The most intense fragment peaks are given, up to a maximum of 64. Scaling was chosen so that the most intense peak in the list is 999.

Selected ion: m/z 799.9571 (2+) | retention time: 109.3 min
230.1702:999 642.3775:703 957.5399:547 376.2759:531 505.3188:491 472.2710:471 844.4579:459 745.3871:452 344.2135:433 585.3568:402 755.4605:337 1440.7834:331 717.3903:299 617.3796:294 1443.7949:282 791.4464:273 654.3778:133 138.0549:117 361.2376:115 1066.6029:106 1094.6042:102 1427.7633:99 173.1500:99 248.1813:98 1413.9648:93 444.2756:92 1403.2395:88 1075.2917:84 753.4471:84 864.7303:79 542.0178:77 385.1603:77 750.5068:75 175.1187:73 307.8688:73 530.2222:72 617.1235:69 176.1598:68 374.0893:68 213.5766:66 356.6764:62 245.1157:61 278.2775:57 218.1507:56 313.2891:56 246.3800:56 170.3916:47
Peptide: [TMT6plex]-NQLC[Carbamidomethyl]VLHEK[TMT6plex] [99%]
Elemental formula: C64[13C]8H121N17[15N]2O19S
Monoisotopic mass: 1597.9016 Da
Precursor error: -1.2 ppm
Intensity explained: 68%
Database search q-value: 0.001
Taxon: Homo sapiens
Measured neutral mass: 1597.900 Da
Specificity: one end was not made by the enzyme
Identified fragments:
230.1702 → intact tag
344.2135 → b1
376.2759 → y1
444.2756 → a2
472.2710 → b2
505.3188 → y2
585.3568 → b3
642.3775 → y3
717.3903 → a4
745.3871 → b4
755.4605 → y4
791.4464 → parent-17^2+
844.4579 → b5
957.5399 → b6
1066.6029 → a7
1094.6042 → b7

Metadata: The specimen is from Homo sapiens. The sample: material: lung tissue; clinical group: never-smoker lung adenocarcinoma without EGFR or ALK alteration; extract: tryptic peptides, high-pH reversed-phase fraction, global proteome; fraction: 23. The proteins had been digested by trypsin. Run on Q Exactive, fragmented with HCD.